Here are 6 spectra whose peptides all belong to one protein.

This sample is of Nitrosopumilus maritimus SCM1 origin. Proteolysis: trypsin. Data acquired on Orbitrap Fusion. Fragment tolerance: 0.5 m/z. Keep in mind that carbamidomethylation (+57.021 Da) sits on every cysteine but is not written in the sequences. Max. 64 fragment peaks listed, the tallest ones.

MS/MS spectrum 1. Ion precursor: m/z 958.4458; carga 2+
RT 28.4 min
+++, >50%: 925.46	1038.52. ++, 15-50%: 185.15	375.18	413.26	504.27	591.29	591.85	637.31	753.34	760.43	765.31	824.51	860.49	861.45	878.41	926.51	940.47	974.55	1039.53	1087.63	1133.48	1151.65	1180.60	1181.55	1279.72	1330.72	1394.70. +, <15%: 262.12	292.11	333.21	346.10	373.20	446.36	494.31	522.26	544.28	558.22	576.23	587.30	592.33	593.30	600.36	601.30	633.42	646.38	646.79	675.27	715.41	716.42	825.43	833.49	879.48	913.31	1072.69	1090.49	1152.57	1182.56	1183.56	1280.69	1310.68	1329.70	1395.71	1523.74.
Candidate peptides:
1. AGYTEDQILTACM(ox)LADK, probability 0.99
Ions assigned: {"262.12": "y2", "292.11": "b3", "333.21": "y3", "375.18": "b4-H2O", "446.36": "y4", "494.31": "a5", "504.27": "b5-H2O", "522.26": "b5", "576.23": "y10++ or y5-NH3", "593.30": "y5", "637.31": "b6", "753.34": "y6", "765.31": "b7", "824.51": "y7", "825.43": "y7 isotope", "860.49": "b8-H2O", "861.45": "b8-NH3", "878.41": "b8", "879.48": "b8 isotope", "925.46": "y8", "926.51": "y8 isotope", "974.55": "b9-NH3", "1038.52": "y9", "1039.53": "y9 isotope", "1151.65": "y10", "1152.57": "y10 isotope", "1279.72": "y11", "1280.69": "y11 isotope", "1394.70": "y12", "1395.71": "y12 isotope", "1523.74": "y13"}

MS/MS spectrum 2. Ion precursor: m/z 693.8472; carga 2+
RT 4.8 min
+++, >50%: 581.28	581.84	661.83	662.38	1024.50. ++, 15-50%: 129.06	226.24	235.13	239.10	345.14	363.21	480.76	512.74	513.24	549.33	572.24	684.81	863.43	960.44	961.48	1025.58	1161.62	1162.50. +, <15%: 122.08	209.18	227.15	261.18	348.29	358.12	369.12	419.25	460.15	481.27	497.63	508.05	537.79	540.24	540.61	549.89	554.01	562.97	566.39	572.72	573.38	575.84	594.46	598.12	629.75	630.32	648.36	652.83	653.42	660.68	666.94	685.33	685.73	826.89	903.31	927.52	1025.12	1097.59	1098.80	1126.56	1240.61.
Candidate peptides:
1. KPHPPTYM(ox)ASGGK, probability 0.99
Ions assigned: {"129.06": "y1-H2O", "209.18": "b2-NH3", "226.24": "b2", "261.18": "y3", "345.14": "b3-H2O", "348.29": "y4", "363.21": "b3", "419.25": "y5", "460.15": "b4", "512.74": "y10++", "540.24": "b5-NH3", "549.33": "y6-NH3", "566.39": "y6", "581.28": "y11++", "629.75": "y12++", "684.81": "precursor-H2O++", "927.52": "y9", "1024.50": "y10", "1126.56": "b10", "1161.62": "y11", "1162.50": "y11 isotope", "1240.61": "b12"}

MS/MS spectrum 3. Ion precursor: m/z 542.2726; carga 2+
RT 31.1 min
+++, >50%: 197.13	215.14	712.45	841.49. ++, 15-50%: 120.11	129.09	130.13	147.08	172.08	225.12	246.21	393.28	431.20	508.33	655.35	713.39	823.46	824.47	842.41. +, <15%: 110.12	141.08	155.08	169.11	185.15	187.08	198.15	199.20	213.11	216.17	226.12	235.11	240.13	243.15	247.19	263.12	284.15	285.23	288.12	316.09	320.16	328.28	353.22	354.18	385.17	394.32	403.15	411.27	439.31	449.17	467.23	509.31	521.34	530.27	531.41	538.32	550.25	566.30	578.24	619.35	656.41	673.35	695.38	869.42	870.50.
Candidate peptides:
1. EIEGFDFVK, probability 0.99
Ions assigned: {"120.11": "Imm-F", "129.09": "y1-H2O", "147.08": "y1", "215.14": "a2", "225.12": "b2-H2O", "243.15": "b2", "246.21": "y2", "328.28": "y5++", "354.18": "b3-H2O", "393.28": "y3", "394.32": "y3 isotope", "411.27": "b4-H2O", "508.33": "y4", "509.31": "y4 isotope", "655.35": "y5", "673.35": "b6-H2O", "695.38": "y6-NH3", "712.45": "y6", "713.39": "y6 isotope", "841.49": "y7", "842.41": "y7 isotope"}

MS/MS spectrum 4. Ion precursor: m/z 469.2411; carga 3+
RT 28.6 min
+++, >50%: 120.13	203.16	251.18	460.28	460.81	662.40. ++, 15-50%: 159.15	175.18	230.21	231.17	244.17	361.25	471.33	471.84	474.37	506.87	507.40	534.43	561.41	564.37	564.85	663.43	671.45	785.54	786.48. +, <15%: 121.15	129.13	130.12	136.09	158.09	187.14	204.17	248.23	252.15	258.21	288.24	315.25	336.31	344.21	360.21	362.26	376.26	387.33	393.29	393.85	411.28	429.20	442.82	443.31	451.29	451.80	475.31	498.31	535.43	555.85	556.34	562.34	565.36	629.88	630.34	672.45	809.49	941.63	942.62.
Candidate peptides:
1. FMDAGVNHFVIR, probability 0.99
Ions assigned: {"120.13": "Imm-F", "175.18": "y1", "251.18": "a2", "288.24": "y2", "336.31": "y5++", "376.26": "b3-H2O", "387.33": "y3", "393.29": "y6++", "442.82": "y7++", "471.33": "y8++", "506.87": "y9++", "534.43": "y4", "535.43": "y4 isotope", "564.37": "y10++", "629.88": "y11++", "671.45": "y5", "672.45": "y5 isotope", "785.54": "y6", "786.48": "y6 isotope", "941.63": "y8"}

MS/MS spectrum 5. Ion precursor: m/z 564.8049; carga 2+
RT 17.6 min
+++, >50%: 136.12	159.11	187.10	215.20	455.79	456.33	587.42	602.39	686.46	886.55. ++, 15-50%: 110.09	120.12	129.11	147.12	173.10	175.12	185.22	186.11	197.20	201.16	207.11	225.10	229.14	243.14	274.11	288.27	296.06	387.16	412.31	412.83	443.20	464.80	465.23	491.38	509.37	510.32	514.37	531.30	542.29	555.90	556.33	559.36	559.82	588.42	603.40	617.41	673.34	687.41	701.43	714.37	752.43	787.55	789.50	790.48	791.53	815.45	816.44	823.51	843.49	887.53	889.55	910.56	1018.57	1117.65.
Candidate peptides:
1. FASHVMPALR, probability 0.99
Ions assigned: {"110.09": "Imm-H", "175.12": "y1", "201.16": "b2-H2O", "288.27": "y2", "412.31": "y7++", "443.20": "b4", "455.79": "y8++", "456.33": "y4", "491.38": "y9++", "542.29": "b5", "555.90": "precursor-H2O++", "587.42": "y5", "588.42": "y5 isotope", "673.34": "b6", "686.46": "y6", "687.41": "y6 isotope", "752.43": "b7-H2O", "823.51": "y7", "910.56": "y8"}

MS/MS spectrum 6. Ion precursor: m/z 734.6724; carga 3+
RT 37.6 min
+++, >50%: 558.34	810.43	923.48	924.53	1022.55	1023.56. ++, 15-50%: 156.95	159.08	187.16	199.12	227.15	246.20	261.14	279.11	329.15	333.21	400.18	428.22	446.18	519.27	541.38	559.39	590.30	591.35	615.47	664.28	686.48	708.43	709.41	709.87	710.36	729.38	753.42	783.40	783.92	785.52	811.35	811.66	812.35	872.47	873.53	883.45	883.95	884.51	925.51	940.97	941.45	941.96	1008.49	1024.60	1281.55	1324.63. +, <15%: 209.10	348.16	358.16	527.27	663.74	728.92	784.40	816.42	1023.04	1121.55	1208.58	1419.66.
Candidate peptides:
1. TGYDSIFYMDHTNVPQWK, probability 0.99
Ions assigned: {"329.15": "y5++", "333.21": "y2", "541.38": "y4-NH3", "558.34": "y4", "559.39": "y4 isotope", "709.87": "y11++", "728.92": "precursor-H2O+++", "753.42": "y6-H2O", "783.40": "y12++", "872.47": "y7", "883.45": "y14++", "940.97": "y15++", "1022.55": "y16++"}

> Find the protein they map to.
Luciferase family protein (Nmar_1109, A9A4M7).

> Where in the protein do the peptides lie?
AGYTEDQILTACMLADK (21-37), TGYDSIFYMDHTNVPQWK (38-55), KPHPPTYMASGGK (174-186), EIEGFDFVK (275-283), FMDAGVNHFVIR (330-341), FASHVMPALR (354-363).

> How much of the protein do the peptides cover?
Covered residues: 79/368 (21%).